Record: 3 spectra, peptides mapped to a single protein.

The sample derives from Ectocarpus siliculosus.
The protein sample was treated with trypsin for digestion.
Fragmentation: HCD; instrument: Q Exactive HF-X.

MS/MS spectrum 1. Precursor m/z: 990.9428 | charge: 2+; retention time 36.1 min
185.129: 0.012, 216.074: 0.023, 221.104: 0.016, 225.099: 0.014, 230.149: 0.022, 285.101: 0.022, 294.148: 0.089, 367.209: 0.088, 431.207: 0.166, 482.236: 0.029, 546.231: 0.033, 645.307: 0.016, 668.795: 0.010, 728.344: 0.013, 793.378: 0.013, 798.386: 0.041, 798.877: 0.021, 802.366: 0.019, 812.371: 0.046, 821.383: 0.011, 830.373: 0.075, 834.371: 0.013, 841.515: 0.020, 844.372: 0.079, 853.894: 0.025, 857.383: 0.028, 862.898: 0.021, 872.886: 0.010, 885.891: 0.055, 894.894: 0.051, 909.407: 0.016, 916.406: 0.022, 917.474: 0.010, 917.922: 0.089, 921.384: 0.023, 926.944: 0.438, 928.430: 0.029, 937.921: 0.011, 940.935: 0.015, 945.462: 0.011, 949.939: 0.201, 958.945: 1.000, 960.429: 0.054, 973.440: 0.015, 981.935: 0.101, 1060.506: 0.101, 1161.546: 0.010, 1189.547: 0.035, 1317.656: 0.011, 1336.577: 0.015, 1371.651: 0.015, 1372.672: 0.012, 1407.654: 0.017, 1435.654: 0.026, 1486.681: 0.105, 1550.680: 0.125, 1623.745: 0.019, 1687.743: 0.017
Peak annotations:
  185.129 b2
  230.149 y2-64
  294.148 y2
  367.209 y3-64
  431.207 y3
  482.236 y4-64
  546.231 y4
  645.307 y5
  668.795 b11(2+)
  728.344 y6-64
  802.366 y13-64(2+)
  834.371 y13(2+)
  844.372 b14(2+)
  857.383 y7-64
  921.384 y7
  958.945 p-64(2+)
  981.935 p-18(2+)
  1060.506 b9
  1161.546 a10
  1189.547 b10
  1336.577 b11
  1371.651 b12-64
  1407.654 a12
  1435.654 b12
  1486.681 b13-64
  1550.680 b13
  1623.745 b14-64
  1687.743 b14
What it could be:
  LAEQAERFDEM(ox)VDHM(ox)K (firm, 99%)

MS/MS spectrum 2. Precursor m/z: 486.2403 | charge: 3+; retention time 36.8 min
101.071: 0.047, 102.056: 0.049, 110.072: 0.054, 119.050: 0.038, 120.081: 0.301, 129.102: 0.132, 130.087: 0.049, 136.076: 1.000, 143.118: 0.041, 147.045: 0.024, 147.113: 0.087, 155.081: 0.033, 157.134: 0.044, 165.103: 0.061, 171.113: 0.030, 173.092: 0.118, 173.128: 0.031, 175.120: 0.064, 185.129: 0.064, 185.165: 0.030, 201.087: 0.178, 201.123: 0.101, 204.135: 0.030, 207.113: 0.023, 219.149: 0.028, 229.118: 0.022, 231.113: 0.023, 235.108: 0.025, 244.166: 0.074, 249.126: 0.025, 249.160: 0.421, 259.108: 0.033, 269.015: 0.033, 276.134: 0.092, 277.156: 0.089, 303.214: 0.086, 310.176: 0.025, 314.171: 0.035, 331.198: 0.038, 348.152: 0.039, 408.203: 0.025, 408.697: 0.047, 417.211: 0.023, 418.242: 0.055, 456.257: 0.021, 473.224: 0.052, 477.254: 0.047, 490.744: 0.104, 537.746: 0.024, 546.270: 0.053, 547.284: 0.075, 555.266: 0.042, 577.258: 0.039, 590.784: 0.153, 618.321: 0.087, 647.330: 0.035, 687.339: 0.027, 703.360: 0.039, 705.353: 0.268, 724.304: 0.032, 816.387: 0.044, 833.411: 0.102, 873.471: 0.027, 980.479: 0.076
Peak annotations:
  101.071 Q immonium
  102.056 E immonium
  120.081 F immonium
  129.102 y1-18
  130.087 y1-17
  136.076 Y immonium
  147.113 y1
  157.134 internal LA-28
  173.092 internal AE-28
  185.129 internal LA
  201.087 internal AE
  249.160 a2
  276.134 internal FQ
  277.156 b2
  303.214 y2
  314.171 internal LAE
  408.203 y7-18(2+)
  408.697 y7-17(2+)
  417.211 y7(2+)
  418.242 y3
  490.744 y8(2+)
  547.284 y4
  555.266 y9(2+)
  590.784 y10(2+)
  618.321 y5
  647.330 y11(2+)
  687.339 y6-18
  705.353 y6
  816.387 y7-17
  833.411 y7
  980.479 y8
What it could be:
  YLAEFQSAEDRK (firm, 99%)

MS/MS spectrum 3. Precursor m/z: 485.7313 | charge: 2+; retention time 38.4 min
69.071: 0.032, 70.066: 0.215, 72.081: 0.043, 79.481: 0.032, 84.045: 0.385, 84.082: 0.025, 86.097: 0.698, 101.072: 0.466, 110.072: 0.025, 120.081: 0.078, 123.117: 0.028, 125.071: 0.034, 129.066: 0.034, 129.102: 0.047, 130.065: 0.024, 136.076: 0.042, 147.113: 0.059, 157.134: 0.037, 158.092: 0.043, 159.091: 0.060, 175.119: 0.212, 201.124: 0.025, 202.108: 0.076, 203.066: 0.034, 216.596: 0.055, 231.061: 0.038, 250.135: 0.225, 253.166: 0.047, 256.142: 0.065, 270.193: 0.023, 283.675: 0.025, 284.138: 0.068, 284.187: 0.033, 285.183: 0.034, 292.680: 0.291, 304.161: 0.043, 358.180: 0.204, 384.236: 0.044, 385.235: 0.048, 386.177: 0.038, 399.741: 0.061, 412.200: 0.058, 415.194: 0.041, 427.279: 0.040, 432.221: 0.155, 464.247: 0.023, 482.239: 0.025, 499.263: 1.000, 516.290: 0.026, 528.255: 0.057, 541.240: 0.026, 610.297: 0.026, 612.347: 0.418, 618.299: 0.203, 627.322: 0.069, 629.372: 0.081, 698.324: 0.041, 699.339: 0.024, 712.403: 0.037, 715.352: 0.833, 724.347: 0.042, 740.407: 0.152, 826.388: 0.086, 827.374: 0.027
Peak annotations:
  72.081 V immonium
  84.082 K-17 immonium
  86.097 L/I immonium
  129.102 y1-18
  136.076 Y immonium
  147.113 y1
  201.124 y2-17
  203.066 a2
  231.061 b2
  528.255 y4
  610.297 y5-17
  627.322 y5
  740.407 y6
What it could be:
  DDLVYM(ox)AK (firm, 98%)
Probably mixed in: IRNDIQPWQER (3+), giving y1 175.119, b2 270.193, b3 384.236, y3 432.221, b4 499.263, b5 612.347, y4 618.299

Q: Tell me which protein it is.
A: 14-3-3-like protein (1433:1, D7FN58).

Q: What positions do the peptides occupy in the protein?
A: DDLVYMAK (5-12), LAEQAERFDEMVDHMK (13-28), YLAEFQSAEDRK (128-139).

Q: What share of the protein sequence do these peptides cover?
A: The covered part amounts to 36 of 250 residues (14%).